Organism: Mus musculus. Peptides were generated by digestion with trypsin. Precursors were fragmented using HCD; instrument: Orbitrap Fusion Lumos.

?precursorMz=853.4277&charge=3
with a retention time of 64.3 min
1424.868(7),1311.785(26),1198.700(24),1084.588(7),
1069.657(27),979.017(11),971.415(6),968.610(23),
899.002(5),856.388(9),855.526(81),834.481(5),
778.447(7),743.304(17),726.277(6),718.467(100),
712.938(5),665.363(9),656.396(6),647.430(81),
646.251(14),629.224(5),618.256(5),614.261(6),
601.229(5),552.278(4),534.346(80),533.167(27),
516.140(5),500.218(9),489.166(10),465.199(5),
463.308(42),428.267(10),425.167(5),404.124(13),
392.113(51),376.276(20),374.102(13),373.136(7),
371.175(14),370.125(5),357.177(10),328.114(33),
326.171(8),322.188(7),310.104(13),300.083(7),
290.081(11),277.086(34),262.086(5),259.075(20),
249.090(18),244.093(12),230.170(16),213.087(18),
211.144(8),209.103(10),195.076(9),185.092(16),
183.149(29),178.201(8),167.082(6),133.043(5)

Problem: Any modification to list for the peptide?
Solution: Yes: oxidation on M1, carbamidomethylation on C6 and a TMT 6/10/11-plex tag on K20.

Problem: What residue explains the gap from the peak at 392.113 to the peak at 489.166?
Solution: The match is proline (P): gap 97.053, residue mass 97.053.

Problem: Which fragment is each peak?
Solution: 718.467 [y5] | 647.430 [y4] | 855.526 [y6] | 534.346 [y3] | 392.113 [b3] | 463.308 [y2] | 277.086 [b2] | 328.114 [b3-CH4SO] | 183.149 [int PI-CO] | 1069.657 [y8] | 533.167 [int C(cam)ENE] | 1311.785 [y10] | 1198.700 [y9] | 968.610 [y7] | 259.075 [b2-H2O] | 376.276 [y1] | 213.087 [b2-CH4SO] | 249.090 [a2] | 743.304 [int PIC(cam)ENE] | 230.170 [cleaved tag] | 371.175 [int PIC(cam)] | 404.124 [int C(cam)EN] | 374.102 [b3-H2O] | 244.093 [int EN] | 290.081 [int C(cam)E] | 979.017 [y15++] | 489.166 [b4] | 428.267 [y6++] | 209.103 [int HA] | 357.177 [int NEI] | 500.218 [int PIC(cam)E] | 326.171 [int DPI] | 211.144 [int PI] | 1424.868 [y11] | 322.188 [int LHA] | 373.136 [int ENE] | 656.396 [y10++] | 614.261 [int PIC(cam)EN] | 425.167 [b4-CH4SO] | 834.481 [y13++] | 133.043 [imm C(cam)] | 712.938 [y11++] | 262.086 [int C(cam)E-CO] | 899.002 [y14++]

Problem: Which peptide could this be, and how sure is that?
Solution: M(ox)EDPIC(cam)ENEILETLHAIASK(tmt) (99%)